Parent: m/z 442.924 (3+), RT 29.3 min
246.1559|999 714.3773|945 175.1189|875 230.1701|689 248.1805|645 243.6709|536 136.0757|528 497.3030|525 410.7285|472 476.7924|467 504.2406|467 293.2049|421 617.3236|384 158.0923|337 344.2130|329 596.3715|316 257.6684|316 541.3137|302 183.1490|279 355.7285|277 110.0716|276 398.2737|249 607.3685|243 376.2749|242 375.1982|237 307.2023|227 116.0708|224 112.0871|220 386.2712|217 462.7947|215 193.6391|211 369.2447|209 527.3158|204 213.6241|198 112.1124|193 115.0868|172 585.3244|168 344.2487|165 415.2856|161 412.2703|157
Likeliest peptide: [TMT6plex]-RQVPIEEAR
Conf.: confident
Could also be: none found
Modified residues: a TMT 6/10/11-plex tag on the N-terminus
Cleavages seen: 8 of 8
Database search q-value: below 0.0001
Protein match: small monomeric GTPase (RALB, A0A9L0TDR8)
Location: 195-203
Organism: Equus caballus
Neutral mass: 1325.750 Da
Order not fixed by the main ion series: none
Assignments: 112.0871 = imm. R-NH3 | 158.0923 = y1-NH3+ | 175.1189 = y1+ | 193.6391 = b1++ | 230.1701 = cleaved tag | 246.1559 = y2+ | 257.6684 = b2++ | 307.2023 = b3++ | 355.7285 = b4++ | 375.1982 = y3+ | 386.2712 = b1+ | 412.2703 = b5++ | 476.7924 = b6++ | 497.3030 = b2-NH3+ | 504.2406 = y4+ | 541.3137 = b7++ | 596.3715 = b3-NH3+ | 617.3236 = y5+ | 714.3773 = y6+

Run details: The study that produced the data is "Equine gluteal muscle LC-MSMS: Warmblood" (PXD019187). Derived from Equus caballus. Experimental condition: strain: Warmblood; material: gluteus medius muscle; mixed groups: myofibrillar myopathy and control horses in one TMT10 set; extract: RIPA buffer protein extract, tryptic peptides. Protease: trypsin. Instrument = Q Exactive HF.